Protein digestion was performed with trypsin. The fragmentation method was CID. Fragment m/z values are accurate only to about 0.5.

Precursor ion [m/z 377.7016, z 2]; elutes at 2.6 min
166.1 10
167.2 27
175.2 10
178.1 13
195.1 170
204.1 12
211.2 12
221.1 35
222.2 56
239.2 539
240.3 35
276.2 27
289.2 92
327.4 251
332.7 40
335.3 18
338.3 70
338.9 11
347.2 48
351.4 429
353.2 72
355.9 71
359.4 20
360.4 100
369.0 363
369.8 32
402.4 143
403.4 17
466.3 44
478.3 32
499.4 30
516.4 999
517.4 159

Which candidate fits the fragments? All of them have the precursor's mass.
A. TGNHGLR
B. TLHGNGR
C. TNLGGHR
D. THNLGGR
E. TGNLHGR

THNLGGR, choice D. Number of matched b and y ions: 2 for A, 3 for B, 3 for C, 8 for D and 3 for E.

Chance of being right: 99%
Peak annotations:
175.2 y_1 +R
289.2 y_3 +GG
402.4 y_4 +L
516.4 y_5 +N
327.4 y_6²⁺ +H
239.2 b_2 +TH
353.2 b_3 +N
466.3 b_4 +L
499.4 y_5-NH3
221.1 b_2-H2O
222.2 b_2-NH3
369.0 parent-H2O²⁺
403.4 y_4+i
517.4 y_5+i